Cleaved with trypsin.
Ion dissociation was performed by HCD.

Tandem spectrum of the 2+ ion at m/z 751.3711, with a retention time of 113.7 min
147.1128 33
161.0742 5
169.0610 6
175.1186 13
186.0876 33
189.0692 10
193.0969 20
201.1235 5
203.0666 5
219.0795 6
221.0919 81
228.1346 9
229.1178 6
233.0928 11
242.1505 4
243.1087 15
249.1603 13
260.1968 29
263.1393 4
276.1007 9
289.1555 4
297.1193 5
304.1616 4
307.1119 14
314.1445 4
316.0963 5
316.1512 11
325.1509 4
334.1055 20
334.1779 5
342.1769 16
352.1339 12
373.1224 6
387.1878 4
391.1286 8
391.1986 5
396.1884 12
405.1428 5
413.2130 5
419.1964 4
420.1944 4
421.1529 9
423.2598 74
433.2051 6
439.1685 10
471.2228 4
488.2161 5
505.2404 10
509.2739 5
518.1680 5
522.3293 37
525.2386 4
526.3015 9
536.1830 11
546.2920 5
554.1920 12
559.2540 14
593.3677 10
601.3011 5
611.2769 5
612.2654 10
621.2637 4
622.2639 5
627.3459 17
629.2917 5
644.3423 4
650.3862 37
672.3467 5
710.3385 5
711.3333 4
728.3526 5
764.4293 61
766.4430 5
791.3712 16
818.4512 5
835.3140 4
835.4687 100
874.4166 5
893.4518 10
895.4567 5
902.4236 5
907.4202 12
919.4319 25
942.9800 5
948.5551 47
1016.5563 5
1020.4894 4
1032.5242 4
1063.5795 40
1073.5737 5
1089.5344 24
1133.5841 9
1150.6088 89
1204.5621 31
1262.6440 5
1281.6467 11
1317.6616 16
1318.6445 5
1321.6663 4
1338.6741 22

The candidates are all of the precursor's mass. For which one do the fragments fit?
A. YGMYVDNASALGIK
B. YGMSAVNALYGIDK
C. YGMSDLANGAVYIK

Pick C, YGMSDLANGAVYIK. Matched b and y ion counts: 7 for A, 9 for B and 17 for C.

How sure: very strong
Fragment matches: 835.4687 -> y8 | 1150.6088 -> y11 | 221.0919 -> b2 | 423.2598 -> y3 | 764.4293 -> y7 | 948.5551 -> y9 | 1063.5795 -> y10 | 522.3293 -> y4 | 650.3862 -> y6 | 147.1128 -> y1 | 186.0876 -> internal AN | 260.1968 -> y2 | 1338.6741 -> y13 | 193.0969 -> a2 | 334.1055 -> internal MSD | 342.1769 -> internal NGAV | 243.1087 -> internal ANG | 554.1920 -> b5 | 352.1339 -> b3 | 316.1512 -> internal SDL | 536.1830 -> b5-H2O | 1281.6467 -> y12 | 439.1685 -> b4 | 593.3677 -> y5 | 189.0692 -> internal GM | 228.1346 -> internal GAV | 1133.5841 -> y11-NH3 | 276.1007 -> internal GMS | 421.1529 -> b4-H2O | 391.1286 -> internal GMSD | 229.1178 -> internal DL | 219.0795 -> internal MS | 161.0742 -> internal GM-CO | 201.1235 -> internal DL-CO | 334.1779 -> internal AVY | 316.0963 -> internal MSD-H2O | 391.1986 -> internal GAVY | 818.4512 -> y8-NH3 | 203.0666 -> internal SD | 387.1878 -> internal SDLA | 263.1393 -> internal VY | 314.1445 -> internal ANGA